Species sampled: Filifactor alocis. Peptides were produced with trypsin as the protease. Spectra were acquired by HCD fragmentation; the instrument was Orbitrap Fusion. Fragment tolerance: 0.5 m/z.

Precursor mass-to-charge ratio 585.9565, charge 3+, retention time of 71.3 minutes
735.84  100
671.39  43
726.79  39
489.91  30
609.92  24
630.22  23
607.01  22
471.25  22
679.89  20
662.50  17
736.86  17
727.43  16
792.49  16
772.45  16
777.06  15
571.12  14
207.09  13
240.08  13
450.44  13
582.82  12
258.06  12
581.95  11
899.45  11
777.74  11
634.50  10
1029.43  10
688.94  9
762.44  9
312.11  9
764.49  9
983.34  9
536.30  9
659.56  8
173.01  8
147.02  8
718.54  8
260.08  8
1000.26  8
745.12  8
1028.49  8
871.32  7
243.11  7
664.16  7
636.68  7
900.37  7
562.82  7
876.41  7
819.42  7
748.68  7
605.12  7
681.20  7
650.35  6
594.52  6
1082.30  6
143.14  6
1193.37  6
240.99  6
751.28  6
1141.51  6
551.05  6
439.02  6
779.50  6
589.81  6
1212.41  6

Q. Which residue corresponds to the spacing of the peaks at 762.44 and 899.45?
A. A difference of 137.01 is observed; it matches histidine (H), residue mass 137.06.

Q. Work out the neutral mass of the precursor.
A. In daltons, 1754.848, from (m/z − 1.00728) × 3.

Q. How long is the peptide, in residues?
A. Length: 15 residues.

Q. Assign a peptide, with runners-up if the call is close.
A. DGIEEALEHQYPNLK 99%

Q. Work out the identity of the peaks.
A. 147.02: y1, 173.01: b2, 243.11: y2-17, 258.06: a3, 260.08: y2, 450.44: y7^2+, 471.25: y4, 571.12: y9^2+, 607.01: y10^2+, 634.50: y5 or b11-18^2+, 662.50: y11-18^2+, 671.39: y11^2+, 726.79: y12-18^2+, 735.84: y12^2+, 748.68: b13^2+, 762.44: y6, 792.49: y13^2+, 899.45: y7, 900.37: y7 isotope, 1028.49: y8, 1141.51: y9